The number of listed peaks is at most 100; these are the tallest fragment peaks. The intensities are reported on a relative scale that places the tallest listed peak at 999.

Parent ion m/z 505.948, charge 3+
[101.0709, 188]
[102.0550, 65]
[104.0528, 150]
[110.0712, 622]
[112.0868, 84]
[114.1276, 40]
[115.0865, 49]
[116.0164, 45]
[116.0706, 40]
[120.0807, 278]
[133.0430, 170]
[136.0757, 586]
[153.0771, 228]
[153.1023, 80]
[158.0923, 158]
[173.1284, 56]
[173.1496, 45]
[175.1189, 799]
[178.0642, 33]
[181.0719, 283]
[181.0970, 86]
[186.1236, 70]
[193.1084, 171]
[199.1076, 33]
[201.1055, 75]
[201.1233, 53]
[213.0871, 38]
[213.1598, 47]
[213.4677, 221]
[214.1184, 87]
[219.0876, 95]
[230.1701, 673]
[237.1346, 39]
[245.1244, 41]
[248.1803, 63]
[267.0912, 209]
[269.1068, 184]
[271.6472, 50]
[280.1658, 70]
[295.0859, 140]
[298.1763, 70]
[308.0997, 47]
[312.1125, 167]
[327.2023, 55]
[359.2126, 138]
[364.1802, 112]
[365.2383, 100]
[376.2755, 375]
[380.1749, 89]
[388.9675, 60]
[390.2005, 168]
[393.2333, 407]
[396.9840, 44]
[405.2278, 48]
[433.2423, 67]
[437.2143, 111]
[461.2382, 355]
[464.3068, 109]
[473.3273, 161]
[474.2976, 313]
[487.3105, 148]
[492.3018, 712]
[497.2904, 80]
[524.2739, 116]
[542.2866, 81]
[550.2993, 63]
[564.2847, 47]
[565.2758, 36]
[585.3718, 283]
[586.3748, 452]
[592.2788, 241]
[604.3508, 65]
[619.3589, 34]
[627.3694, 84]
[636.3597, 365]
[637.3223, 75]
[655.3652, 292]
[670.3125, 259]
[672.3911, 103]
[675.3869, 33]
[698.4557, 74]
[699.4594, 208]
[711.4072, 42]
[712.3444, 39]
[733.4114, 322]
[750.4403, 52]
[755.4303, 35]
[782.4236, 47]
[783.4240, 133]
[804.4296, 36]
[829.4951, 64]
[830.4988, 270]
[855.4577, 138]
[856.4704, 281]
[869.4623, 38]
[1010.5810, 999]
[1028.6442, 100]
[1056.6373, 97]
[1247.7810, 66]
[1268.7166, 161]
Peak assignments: y1 +K(+229.16) (376.2755), y3 +ME (636.3597), y4 +P (733.4114), b1 +(+229.16)-Y (393.2333), b2 +V (492.3018), b3 +Y (655.3652), b4 +Q (783.4240), y2-H2O (487.3105), a1 (365.2383), a2 (464.3068), a3 (627.3694), a4 (755.4303), Imm-Q (101.0709), Imm-E (102.0550), Imm-M (104.0528), Imm-Y (136.0757), cleaved tag (230.1701)
Putative IDs: {"(+229.16)-YVYQPMEK(+229.16)": "99%"}
Modified residues: a TMT 6/10/11-plex tag on the N-terminus and a TMT 6/10/11-plex tag on K8
Elemental formula: C65[13C]8H112N12[15N]2O18S
Calculated monoisotopic mass: 1514.8209 Da
Intensity explained: 29%
Bond coverage: 6 of 7
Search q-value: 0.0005
Observed mass: 1514.822 Da
Residues the ladder does not order: M6-E7

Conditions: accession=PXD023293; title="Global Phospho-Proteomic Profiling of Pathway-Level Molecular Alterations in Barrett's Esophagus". The sample was sourced from Homo sapiens. Conditions of this sample: material: esophageal biopsy; multiplexed: Barrett's esophagus, paired adjacent normal and non-Barrett's control biopsies. For digestion, trypsin was used. Instrument: Q Exactive HF-X. Multiply charged fragments may be listed at their singly charged m/z, since the data were charge-deconvoluted.